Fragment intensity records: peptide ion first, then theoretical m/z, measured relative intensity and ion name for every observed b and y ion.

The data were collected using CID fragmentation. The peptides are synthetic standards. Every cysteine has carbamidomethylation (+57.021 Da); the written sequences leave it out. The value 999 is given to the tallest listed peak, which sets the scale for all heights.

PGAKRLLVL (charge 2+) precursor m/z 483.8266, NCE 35
- '155.081','16' (b2)
- '226.119','16' (b3)
- '231.170','26' (y2)
- '255.661','3' (b5 2+)
- '307.223','1' (y5 2+)
- '312.203','13' (b6 2+)
- '344.254','2' (y3)
- '354.214','8' (b4)
- '368.745','140' (b7 2+)
- '371.271','9' (y6 2+)
- '406.789','20' (y7 2+)
- '418.279','999' (b8 2+)
- '435.300','92' (y8 2+)
- '457.338','7' (y4)
- '510.315','18' (b5)
- '613.440','33' (y5)
- '623.399','25' (b6)
- '736.483','66' (b7)
- '741.535','22' (y6)
- '812.572','28' (y7)
- '835.551','34' (b8)
- '869.593','42' (y8)

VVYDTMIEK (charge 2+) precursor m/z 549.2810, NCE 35
- '199.144','163' (b2)
- '276.155','11' (y2)
- '311.167','8' (y5 2+)
- '362.207','21' (b3)
- '368.681','1' (y6 2+)
- '389.239','11' (y3)
- '450.213','58' (y7 2+)
- '477.234','19' (b4)
- '499.747','12' (y8 2+)
- '520.280','27' (y4)
- '578.282','9' (b5)
- '621.328','31' (y5)
- '709.323','10' (b6)
- '736.355','82' (y6)
- '822.407','24' (b7)
- '899.418','999' (y7)
- '951.449','18' (b8)
- '998.486','19' (y8)

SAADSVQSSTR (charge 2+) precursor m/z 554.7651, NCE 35
- '159.076','33' (b2)
- '175.119','24' (y1)
- '230.114','85' (b3)
- '276.167','108' (y2)
- '289.648','2' (y5 2+)
- '339.182','2' (y6 2+)
- '345.140','200' (b4)
- '363.199','231' (y3)
- '382.698','21' (y7 2+)
- '432.173','143' (b5)
- '440.212','8' (y8 2+)
- '450.231','657' (y4)
- '475.731','656' (y9 2+)
- '511.249','40' (y10 2+)
- '531.241','339' (b6)
- '578.289','999' (y5)
- '659.299','310' (b7)
- '677.358','320' (y6)
- '746.332','137' (b8)
- '764.390','447' (y7)
- '833.364','66' (b9)
- '879.417','413' (y8)
- '934.411','33' (b10)
- '950.454','322' (y9)
- '1021.491','2' (y10)

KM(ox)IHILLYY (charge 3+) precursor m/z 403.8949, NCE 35
- '182.081','134' (y1)
- '195.114','1' (b3 2+)
- '263.644','1' (b4 2+)
- '276.138','1' (b2)
- '320.186','1' (b5 2+)
- '345.145','15' (y2)
- '376.728','9' (b6 2+)
- '433.270','109' (b7 2+)
- '458.229','8' (y3)
- '514.802','999' (b8 2+)
- '526.281','1' (b4)
- '541.291','1' (y8 2+)
- '571.313','1' (y4)
- '639.365','1' (b5)
- '684.397','1' (y5)
- '752.449','1' (b6)
- '821.456','1' (y6)
- '865.533','6' (b7)

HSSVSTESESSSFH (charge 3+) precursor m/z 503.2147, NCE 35
- '156.077','52' (y1)
- '206.103','1' (b4 2+)
- '225.098','17' (b2)
- '239.108','4' (y4 2+)
- '249.619','8' (b5 2+)
- '282.624','93' (y5 2+)
- '300.143','12' (b6 2+)
- '303.145','75' (y2)
- '312.130','11' (b3)
- '347.146','225' (y6 2+)
- '364.664','230' (b7 2+)
- '390.177','599' (y3)
- '390.662','599' (y7 2+)
- '408.180','398' (b8 2+)
- '411.199','107' (b4)
- '455.183','195' (y8 2+)
- '472.701','587' (b9 2+)
- '477.209','457' (y4)
- '498.231','7' (b5)
- '505.707','1' (y9 2+)
- '516.217','266' (b10 2+)
- '549.223','19' (y10 2+)
- '559.733','149' (b11 2+)
- '564.241','999' (y5)
- '599.278','148' (b6)
- '603.249','87' (b12 2+)
- '642.273','13' (y12 2+)
- '685.789','20' (y13 2+)
- '693.284','224' (y6)
- '728.321','492' (b7)
- '780.316','287' (y7)
- '815.353','71' (b8)
- '909.358','16' (y8)
- '944.396','37' (b9)
- '1097.438','1' (y10)

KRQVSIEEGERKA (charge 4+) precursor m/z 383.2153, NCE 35
- '138.425','9' (b3 3+)
- '143.105','20' (b2 2+)
- '187.443','244' (y5 3+)
- '187.629','244' (y3 2+)
- '207.135','20' (b3 2+)
- '218.150','49' (y2)
- '230.457','26' (y6 3+)
- '238.154','14' (b6 3+)
- '252.150','40' (y4 2+)
- '256.669','74' (b4 2+)
- '273.472','67' (y7 3+)
- '280.661','999' (y5 2+)
- '285.203','50' (b2)
- '311.166','163' (y8 3+)
- '324.182','71' (b8 3+)
- '340.177','315' (y9 3+)
- '343.189','70' (b9 3+)
- '345.182','562' (y6 2+)
- '356.727','319' (b6 2+)
- '373.200','116' (y10 3+)
- '409.704','703' (y7 2+)
- '413.262','177' (b3)
- '415.886','58' (y11 3+)
- '421.248','233' (b7 2+)
- '466.246','770' (y8 2+)
- '503.294','75' (y4)
- '509.762','886' (y9 2+)
- '512.330','29' (b4)
- '514.280','12' (b9 2+)
- '559.296','95' (y10 2+)
- '560.315','86' (y5)
- '578.801','76' (b10 2+)
- '599.362','18' (b5)
- '623.325','47' (y11 2+)
- '689.358','71' (y6)
- '701.376','8' (y12 2+)
- '712.446','8' (b6)
- '818.400','14' (y7)
- '841.489','25' (b7)

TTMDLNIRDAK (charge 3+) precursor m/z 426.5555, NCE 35
- '147.113','16' (y1)
- '167.092','8' (y3 2+)
- '203.103','212' (b2)
- '218.150','70' (y2)
- '245.143','13' (y4 2+)
- '333.177','8' (y3)
- '334.143','11' (b3)
- '415.248','102' (y7 2+)
- '449.170','9' (b4)
- '472.762','92' (y8 2+)
- '473.245','51' (b8 2+)
- '489.278','12' (y4)
- '530.758','58' (b9 2+)
- '538.282','999' (y9 2+)
- '562.254','2' (b5)
- '566.277','14' (b10 2+)
- '588.806','133' (y10 2+)
- '602.362','6' (y5)
- '716.405','1' (y6)
- '789.381','1' (b7)
- '829.489','1' (y7)
- '944.516','1' (y8)
- '945.482','1' (b8)

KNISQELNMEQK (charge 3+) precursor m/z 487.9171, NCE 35
- '147.113','40' (y1)
- '222.134','6' (b4 2+)
- '243.145','19' (b2)
- '268.131','28' (y4 2+)
- '275.171','54' (y2)
- '286.164','18' (b5 2+)
- '325.152','129' (y5 2+)
- '350.685','224' (b6 2+)
- '356.229','118' (b3)
- '381.694','151' (y6 2+)
- '404.214','168' (y3)
- '407.227','495' (b7 2+)
- '443.261','56' (b4)
- '446.216','55' (y7 2+)
- '464.248','307' (b8 2+)
- '510.245','11' (y8 2+)
- '529.769','175' (b9 2+)
- '535.254','262' (y4)
- '553.761','81' (y9 2+)
- '571.320','71' (b5)
- '594.290','94' (b10 2+)
- '610.303','22' (y10 2+)
- '649.297','999' (y5)
- '658.319','305' (b11 2+)
- '667.324','33' (y11 2+)
- '700.362','437' (b6)
- '762.381','145' (y6)
- '813.446','66' (b7)
- '891.424','50' (y7)
- '927.489','29' (b8)
- '1058.530','1' (b9)
- '1106.515','1' (y9)
- '1187.573','2' (b10)

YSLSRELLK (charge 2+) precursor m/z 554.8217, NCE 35
- '251.103','66' (b2)
- '260.197','109' (y2)
- '304.164','2' (b5 2+)
- '329.716','6' (y5 2+)
- '364.187','6' (b3)
- '368.685','7' (b6 2+)
- '373.232','139' (y6 2+)
- '373.281','139' (y3)
- '425.227','23' (b7 2+)
- '429.774','257' (y7 2+)
- '451.219','7' (b4)
- '473.290','325' (y8 2+)
- '481.769','18' (b8 2+)
- '502.324','38' (y4)
- '607.320','50' (b5)
- '658.425','60' (y5)
- '736.362','239' (b6)
- '745.457','240' (y6)
- '849.446','467' (b7)
- '858.541','229' (y7)
- '945.573','136' (y8)
- '962.531','999' (b8)

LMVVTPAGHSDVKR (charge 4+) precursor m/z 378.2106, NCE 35
- '152.111','1' (y2 2+)
- '173.108','14' (y4 3+)
- '175.119','24' (y1)
- '201.645','281' (y3 2+)
- '245.132','259' (b2)
- '247.805','3' (y6 3+)
- '259.158','7' (y4 2+)
- '290.491','2' (y8 3+)
- '303.214','39' (y2)
- '322.842','467' (y9 3+)
- '344.200','60' (b3)
- '356.525','168' (y10 3+)
- '371.204','14' (y6 2+)
- '389.547','43' (y11 3+)
- '399.714','71' (y7 2+)
- '402.282','3' (y3)
- '422.570','999' (y12 3+)
- '435.233','56' (y8 2+)
- '443.269','74' (b4)
- '453.747','9' (b9 2+)
- '466.250','140' (y13 3+)
- '483.759','425' (y9 2+)
- '497.263','2' (b10 2+)
- '534.283','436' (y10 2+)
- '544.316','39' (b5)
- '554.776','148' (b11 2+)
- '583.817','121' (y11 2+)
- '604.311','3' (b12 2+)
- '604.341','3' (y5)
- '633.352','8' (y12 2+)
- '641.369','7' (b6)
- '668.358','1' (b13 2+)
- '712.406','1' (b7)
- '869.459','1' (y8)